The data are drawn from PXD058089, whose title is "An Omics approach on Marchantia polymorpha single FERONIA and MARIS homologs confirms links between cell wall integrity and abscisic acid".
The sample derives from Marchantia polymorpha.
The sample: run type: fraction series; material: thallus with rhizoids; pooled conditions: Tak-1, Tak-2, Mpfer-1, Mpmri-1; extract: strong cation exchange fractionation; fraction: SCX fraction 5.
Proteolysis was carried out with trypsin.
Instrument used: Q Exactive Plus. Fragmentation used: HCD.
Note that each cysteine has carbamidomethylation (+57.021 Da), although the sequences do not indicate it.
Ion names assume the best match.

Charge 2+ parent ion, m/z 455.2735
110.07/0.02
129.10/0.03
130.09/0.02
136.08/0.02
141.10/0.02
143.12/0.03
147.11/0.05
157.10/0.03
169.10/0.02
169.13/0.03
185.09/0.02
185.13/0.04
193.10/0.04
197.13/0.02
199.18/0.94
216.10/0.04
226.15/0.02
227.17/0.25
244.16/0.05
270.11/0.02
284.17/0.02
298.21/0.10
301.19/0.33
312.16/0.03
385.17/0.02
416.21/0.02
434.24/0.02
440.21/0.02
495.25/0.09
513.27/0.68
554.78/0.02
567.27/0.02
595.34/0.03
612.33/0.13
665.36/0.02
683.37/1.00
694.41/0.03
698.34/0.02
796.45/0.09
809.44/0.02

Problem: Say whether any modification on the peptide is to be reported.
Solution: No, none.

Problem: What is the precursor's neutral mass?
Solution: Computed: 908.532 Da. Method: (m/z − 1.00728) × 2.

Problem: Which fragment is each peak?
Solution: 147.11: y1; 244.16: y2; 301.19: y3; 416.21: y4; 513.27: y5; 612.33: y6; 683.37: y7; 796.45: y8; 227.17: b2; 298.21: b3; 129.10: y1-H2O; 130.09: y1-NH3; 226.15: y2-H2O; 495.25: y5-H2O; 665.36: y7-H2O; 199.18: a2; 169.13: int(VP-CO); 185.13: int(IA); 197.13: int(VP); 270.11: int(PDG); 312.16: int(VPD)

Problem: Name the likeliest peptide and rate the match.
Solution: LIAVPDGPK (0.99)

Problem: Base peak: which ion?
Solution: The peak at m/z 683.37 comes from y7, that is, the last 7 residues (AVPDGPK), charge 1+.

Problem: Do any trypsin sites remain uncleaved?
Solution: Count: 0.

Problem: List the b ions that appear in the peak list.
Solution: b2 and b3.

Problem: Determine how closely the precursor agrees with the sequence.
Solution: Compared with the calculated m/z (455.2738), the error amounts to -0.7 ppm.